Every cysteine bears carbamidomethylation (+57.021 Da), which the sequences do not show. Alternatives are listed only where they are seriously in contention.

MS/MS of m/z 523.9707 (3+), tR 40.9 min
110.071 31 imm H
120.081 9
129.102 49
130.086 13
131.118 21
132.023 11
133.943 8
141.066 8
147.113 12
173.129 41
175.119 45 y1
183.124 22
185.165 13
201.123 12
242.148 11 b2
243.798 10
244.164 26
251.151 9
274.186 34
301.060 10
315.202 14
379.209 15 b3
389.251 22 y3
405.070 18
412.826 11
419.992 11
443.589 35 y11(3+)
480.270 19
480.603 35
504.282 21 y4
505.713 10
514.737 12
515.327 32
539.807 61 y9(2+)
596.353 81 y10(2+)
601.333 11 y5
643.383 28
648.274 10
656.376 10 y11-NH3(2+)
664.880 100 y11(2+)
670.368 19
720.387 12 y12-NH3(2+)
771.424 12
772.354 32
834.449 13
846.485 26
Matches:
1. LQHLAHLRPDLTR (99%)
Modifications: none
Formula: C69H116N24O18
Calculated mass: 1568.8899 Da
Precursor mass error: +0.2 ppm
Explained intensity: 43%
Bonds covered: 7 of 12
Protein: Probable septum site-determining protein MinC (minC, A0ABM5LZM9)
Stretches of unproven order: L1-Q2, A5-R8, L11-T12

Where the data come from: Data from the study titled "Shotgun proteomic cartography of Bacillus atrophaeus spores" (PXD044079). Sample from Bacillus atrophaeus ATCC 9372. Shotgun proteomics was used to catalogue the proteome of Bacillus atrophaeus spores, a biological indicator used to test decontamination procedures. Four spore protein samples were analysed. Conditions of this sample: strain: ATCC 9372; material: spores; extract: SDS-PAGE single band, trypsin digest. The proteins underwent trypsin digestion. Spectrometer: Q Exactive HF.